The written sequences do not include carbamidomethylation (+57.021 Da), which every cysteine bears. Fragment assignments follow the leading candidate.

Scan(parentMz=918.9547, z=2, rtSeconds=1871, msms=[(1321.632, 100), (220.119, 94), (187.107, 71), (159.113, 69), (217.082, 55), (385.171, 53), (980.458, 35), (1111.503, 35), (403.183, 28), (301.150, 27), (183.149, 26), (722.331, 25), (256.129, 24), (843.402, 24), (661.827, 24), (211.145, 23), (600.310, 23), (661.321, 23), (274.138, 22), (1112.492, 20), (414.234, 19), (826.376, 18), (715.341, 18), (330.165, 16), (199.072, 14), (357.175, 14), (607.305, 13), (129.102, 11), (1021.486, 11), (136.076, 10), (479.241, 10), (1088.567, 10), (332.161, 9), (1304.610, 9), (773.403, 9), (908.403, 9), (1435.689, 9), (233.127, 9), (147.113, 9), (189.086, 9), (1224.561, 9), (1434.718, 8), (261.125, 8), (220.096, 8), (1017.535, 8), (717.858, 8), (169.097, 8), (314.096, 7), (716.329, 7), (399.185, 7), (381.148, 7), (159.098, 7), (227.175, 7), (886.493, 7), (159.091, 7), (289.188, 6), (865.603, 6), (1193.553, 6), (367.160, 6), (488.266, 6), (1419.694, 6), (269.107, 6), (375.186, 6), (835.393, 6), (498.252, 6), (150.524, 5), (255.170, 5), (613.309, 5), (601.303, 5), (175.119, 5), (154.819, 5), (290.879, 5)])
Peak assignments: 129.102 = y1-18, 147.113 = y1, 159.091 = immonium W, 159.113 = a2, 169.097 = b2-18, 183.149 = int. LP-28, 187.107 = b2, 189.086 = int. SE-28, 199.072 = int. SE-18, 211.145 = int. LP, 217.082 = int. SE, 256.129 = b3-18, 269.107 = int. MH, 274.138 = b3, 301.150 = y3, 330.165 = int. SEL, 375.186 = a4, 381.148 = int. HQD, 385.171 = b4-18, 403.183 = b4, 414.234 = y4, 479.241 = int. PIMH, 498.252 = b5-18, 600.310 = y5, 613.309 = b6, 661.321 = y11^2, 661.827 = y11^2 iso1, 715.341 = y6, 717.858 = y12^2, 722.331 = int. PIMHQD, 826.376 = y7-17, 843.402 = y7, 980.458 = y8, 1111.503 = y9, 1304.610 = y11-17, 1321.632 = y11, 1434.718 = y12
Shortlist:
  SVSELPIMHQDWLN(-nh3)GK, 0.75
  none of these, 0.25
Observed mass: 1835.895 Da

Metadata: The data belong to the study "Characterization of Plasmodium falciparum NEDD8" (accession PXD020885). The specimen is from Saccharomyces cerevisiae. Sample details: strain: BY4741; material: anti-HA immunoprecipitate of cell lysate; genotype: rub1 deletion expressing HA-tagged P. falciparum NEDD8; treatment: anti-HA immunoprecipitation; medium: YPD; extract: in-gel tryptic digest. Protease used: trypsin. Instrument used: Q Exactive HF. Fragmentation used: HCD.